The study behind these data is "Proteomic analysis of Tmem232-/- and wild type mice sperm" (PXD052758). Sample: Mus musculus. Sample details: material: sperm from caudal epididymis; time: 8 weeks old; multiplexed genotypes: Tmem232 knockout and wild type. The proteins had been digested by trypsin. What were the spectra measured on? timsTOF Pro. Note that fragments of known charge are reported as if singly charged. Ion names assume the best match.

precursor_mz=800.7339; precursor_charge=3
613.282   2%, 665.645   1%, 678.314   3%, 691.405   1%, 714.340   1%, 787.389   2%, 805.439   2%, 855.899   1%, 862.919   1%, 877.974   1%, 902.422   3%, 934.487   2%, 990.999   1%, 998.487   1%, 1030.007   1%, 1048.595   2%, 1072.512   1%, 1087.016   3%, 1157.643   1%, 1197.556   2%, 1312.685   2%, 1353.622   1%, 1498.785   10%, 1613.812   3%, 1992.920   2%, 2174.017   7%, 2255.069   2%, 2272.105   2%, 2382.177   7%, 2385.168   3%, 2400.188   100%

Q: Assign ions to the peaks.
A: 691.41 is y6, 934.49 is y8, 1312.69 is y11, 1498.79 is y12, 1613.81 is y13, 1030.01 is y17++, 1087.02 is y18++, 2272.11 is y19, 787.39 is b7, 902.42 is b8, 613.28 is b10++, 1353.62 is b11, 1157.64 is y10-H2O, 862.92 is y14-NH3++, 2255.07 is y19-NH3, 2400.19 is precursor

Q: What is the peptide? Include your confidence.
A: KVNESTQN[Deamidated]WHQLENIGNFIK
ID confidence: confident
Alternative assignments: none

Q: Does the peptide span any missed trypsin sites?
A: 1 altogether: after K1.

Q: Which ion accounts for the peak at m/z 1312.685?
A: At m/z 1312.685: y11, corresponding to the last 11 residues (HQLENIGNFIK), charge 1+.